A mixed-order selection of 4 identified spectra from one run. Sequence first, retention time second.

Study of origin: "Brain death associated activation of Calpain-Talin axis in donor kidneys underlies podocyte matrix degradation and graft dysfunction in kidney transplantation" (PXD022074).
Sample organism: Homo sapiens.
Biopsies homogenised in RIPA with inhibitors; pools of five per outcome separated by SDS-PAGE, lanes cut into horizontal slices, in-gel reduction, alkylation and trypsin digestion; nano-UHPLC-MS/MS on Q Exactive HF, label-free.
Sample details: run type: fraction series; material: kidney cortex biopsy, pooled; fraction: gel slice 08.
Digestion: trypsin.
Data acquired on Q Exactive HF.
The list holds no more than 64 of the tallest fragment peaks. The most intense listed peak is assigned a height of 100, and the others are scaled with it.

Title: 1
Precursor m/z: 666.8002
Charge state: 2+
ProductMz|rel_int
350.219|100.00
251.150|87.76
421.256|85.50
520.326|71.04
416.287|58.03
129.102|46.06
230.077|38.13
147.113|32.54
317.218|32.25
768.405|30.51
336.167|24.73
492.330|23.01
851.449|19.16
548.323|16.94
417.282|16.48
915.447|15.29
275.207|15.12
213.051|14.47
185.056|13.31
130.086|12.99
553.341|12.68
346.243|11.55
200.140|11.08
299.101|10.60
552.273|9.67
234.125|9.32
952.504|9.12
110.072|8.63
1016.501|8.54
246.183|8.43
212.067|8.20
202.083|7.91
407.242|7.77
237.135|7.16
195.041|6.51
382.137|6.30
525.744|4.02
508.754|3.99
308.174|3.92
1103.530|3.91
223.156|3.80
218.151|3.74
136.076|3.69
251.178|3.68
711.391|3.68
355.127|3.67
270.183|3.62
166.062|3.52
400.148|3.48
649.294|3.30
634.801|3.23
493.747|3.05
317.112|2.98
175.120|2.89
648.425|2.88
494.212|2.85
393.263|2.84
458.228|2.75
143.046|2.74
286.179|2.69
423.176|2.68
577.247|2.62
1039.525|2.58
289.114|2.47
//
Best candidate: DNSTM(ox)GYMAAKK - 99%
Peak annotations:
m/z 129.102: y1-H2O
m/z 130.086: y1-NH3
m/z 136.076: imm Y
m/z 147.113: y1
m/z 202.083: a2
m/z 212.067: b2-H2O
m/z 213.051: b2-NH3
m/z 230.077: b2
m/z 275.207: y2
m/z 289.114: a3
m/z 299.101: b3-H2O
m/z 317.112: b3
m/z 346.243: y3
m/z 400.148: b4-H2O
m/z 417.282: y4
m/z 458.228: y8++
m/z 508.754: y9++
m/z 548.323: y5
m/z 552.273: y10++
m/z 634.801: p-CH4SO++
m/z 711.391: y6
m/z 768.405: y7
m/z 851.449: y8-CH4SO
m/z 915.447: y8
m/z 1016.501: y9
m/z 1039.525: y10-CH4SO
m/z 1103.530: y10
tR = 23.7 min

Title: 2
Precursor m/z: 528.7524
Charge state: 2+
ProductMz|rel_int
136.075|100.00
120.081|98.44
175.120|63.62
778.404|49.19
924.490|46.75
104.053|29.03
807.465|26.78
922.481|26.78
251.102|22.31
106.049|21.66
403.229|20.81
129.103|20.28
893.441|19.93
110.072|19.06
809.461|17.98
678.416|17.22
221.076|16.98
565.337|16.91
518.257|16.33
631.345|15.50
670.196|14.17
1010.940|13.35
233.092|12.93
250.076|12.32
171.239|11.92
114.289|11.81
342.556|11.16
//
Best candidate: YDFIDLDR - 99%
Peak annotations:
m/z 120.081: imm F
m/z 136.075: imm Y
m/z 175.120: y1
m/z 251.102: a2
m/z 403.229: y3
m/z 518.257: y4
m/z 631.345: y5
m/z 778.404: y6
m/z 893.441: y7
tR = 54.7 min

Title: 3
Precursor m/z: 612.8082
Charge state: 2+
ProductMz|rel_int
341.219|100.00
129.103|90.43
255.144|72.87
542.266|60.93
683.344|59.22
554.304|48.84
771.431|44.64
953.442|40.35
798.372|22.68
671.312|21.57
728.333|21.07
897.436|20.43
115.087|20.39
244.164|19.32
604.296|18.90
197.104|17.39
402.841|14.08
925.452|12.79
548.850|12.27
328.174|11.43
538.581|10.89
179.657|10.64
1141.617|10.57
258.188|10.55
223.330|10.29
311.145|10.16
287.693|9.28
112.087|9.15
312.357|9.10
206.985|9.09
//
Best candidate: GGGRVDEGPQPR - 99%
Peak annotations:
m/z 112.087: imm R-NH3
m/z 255.144: y2-NH3
m/z 311.145: b4-NH3
m/z 328.174: b4
m/z 542.266: b6
m/z 554.304: y5
m/z 604.296: p-NH3++
m/z 671.312: b7
m/z 683.344: y6
m/z 728.333: b8
m/z 798.372: y7
m/z 897.436: y8
m/z 925.452: a10
m/z 953.442: b10
tR = 21.1 min

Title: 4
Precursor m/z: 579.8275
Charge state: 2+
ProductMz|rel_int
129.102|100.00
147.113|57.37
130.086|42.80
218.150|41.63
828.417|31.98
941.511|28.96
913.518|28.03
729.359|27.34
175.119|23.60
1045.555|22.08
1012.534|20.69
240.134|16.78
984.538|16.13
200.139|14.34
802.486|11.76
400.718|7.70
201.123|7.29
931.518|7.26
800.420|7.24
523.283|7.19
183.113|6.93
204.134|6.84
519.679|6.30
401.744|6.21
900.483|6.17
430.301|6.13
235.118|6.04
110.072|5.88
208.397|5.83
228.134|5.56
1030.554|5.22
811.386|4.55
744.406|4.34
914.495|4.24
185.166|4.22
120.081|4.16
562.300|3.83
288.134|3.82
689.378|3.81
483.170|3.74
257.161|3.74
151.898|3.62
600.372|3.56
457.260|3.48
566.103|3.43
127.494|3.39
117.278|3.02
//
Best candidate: INETRDVLAK - 99%
Peak annotations:
m/z 129.102: y1-H2O
m/z 130.086: y1-NH3
m/z 147.113: y1
m/z 200.139: a2
m/z 201.123: y2-NH3
m/z 218.150: y2
m/z 228.134: b2
m/z 401.744: y7++
m/z 430.301: y4
m/z 457.260: y8-H2O++
m/z 523.283: y9++
m/z 729.359: b6
m/z 802.486: y7
m/z 811.386: b7-NH3
m/z 828.417: b7
m/z 913.518: y8-H2O
m/z 914.495: y8-NH3
m/z 931.518: y8
m/z 941.511: b8
m/z 1012.534: b9
m/z 1045.555: y9
tR = 27.0 min